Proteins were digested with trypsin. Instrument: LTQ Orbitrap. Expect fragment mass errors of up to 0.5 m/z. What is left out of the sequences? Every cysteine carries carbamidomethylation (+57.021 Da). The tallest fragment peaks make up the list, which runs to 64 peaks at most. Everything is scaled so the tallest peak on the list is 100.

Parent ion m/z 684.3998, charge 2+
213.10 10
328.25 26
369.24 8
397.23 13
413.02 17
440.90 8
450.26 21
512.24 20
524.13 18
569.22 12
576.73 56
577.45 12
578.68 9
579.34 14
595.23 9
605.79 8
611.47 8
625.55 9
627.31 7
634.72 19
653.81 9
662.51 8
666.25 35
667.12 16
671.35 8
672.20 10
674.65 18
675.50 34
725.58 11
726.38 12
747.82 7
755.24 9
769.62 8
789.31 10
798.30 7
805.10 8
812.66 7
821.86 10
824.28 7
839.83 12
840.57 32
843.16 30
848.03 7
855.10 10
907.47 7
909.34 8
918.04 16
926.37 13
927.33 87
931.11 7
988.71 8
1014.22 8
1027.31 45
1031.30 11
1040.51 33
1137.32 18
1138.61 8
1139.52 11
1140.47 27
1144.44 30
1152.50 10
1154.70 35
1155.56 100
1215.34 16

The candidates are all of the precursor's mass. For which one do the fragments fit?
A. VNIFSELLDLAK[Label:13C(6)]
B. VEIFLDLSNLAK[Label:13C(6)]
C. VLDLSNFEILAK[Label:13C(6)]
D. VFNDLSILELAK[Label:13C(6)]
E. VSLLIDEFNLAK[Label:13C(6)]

Answer: C (VLDLSNFEILAK[Label:13C(6)]). Ion types: b and y; matched: 6 for A, 5 for B, 17 for C, 6 for D and 5 for E.

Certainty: 0.99
Annotated peaks: 213.10 b2, 328.25 b3, 450.26 y4, 579.34 y5, 634.72 y11++, 675.50 p-H2O++, 726.38 y6, 789.31 b7, 840.57 y7, 909.34 y8-H2O, 927.33 y8, 1031.30 b9, 1040.51 y9, 1138.61 y10-NH3, 1144.44 b10, 1155.56 y10